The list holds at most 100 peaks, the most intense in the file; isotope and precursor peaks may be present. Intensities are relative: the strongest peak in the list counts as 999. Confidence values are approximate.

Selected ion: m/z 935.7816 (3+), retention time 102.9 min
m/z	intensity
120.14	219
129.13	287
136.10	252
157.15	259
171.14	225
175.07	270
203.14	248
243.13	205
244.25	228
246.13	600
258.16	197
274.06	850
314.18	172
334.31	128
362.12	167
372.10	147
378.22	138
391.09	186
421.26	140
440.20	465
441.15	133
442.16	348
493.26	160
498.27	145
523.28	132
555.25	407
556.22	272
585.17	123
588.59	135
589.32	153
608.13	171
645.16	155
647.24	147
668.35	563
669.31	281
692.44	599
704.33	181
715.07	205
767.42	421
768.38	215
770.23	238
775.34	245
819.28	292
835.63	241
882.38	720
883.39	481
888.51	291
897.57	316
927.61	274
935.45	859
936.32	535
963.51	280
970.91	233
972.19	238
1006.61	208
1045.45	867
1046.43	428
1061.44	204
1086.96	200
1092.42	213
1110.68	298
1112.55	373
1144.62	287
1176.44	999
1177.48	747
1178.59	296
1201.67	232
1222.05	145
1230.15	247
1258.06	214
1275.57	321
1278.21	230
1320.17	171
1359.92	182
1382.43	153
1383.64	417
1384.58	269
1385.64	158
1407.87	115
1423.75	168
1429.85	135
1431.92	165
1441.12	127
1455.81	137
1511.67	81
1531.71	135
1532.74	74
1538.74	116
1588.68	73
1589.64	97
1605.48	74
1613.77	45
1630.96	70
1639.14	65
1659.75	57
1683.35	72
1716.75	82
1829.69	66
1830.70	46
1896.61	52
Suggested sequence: SWFAGDKITYVDFVMYDVLDQHR
Conf.: confident, 99%
Modified residues: none
Molecular formula: C130H185N31O37S
Calculated mass: 2804.3268 Da
Mass error: -1.4 ppm
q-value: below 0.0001
Residues the ladder does not order: A4-Y10, V11-D12, Q21-H22
Assignments: y9+ = 1176.44, y8+ = 1045.45, b2+ = 274.06, y9+ M+1 = 1177.48, y7+ = 882.38, a2+ = 246.13, b12++ = 692.44, y5+ = 668.35, y7+ M+1 = 883.39, y3+ = 440.20, y8+ M+1 = 1046.43, y6+ = 767.42, b12+ = 1383.64, y4+ = 555.25, y7++ = 442.16, y10+ = 1275.57, y13++ = 819.28, y5+ M+1 = 669.31, y1+ = 175.07, b12+ M+1 = 1384.58, Y immonium = 136.10, b7-NH3+ = 775.34, F immonium = 120.14, y6+ M+1 = 768.38, y22++ = 1359.92, b3+ = 421.26, y3+ M+1 = 441.15, y8++ = 523.28, b10++ = 585.17

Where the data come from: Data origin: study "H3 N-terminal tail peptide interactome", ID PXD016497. The specimen is from Xenopus laevis. Conditions of this sample: material: egg extract; extract: biotinylated H3.3 N-terminal tail peptide pull-down, streptavidin beads. Protease: trypsin. Acquisition details: instrument Orbitrap Fusion, fragmentation HCD. Low-resolution MS/MS; allow 0.5 m/z on fragment masses.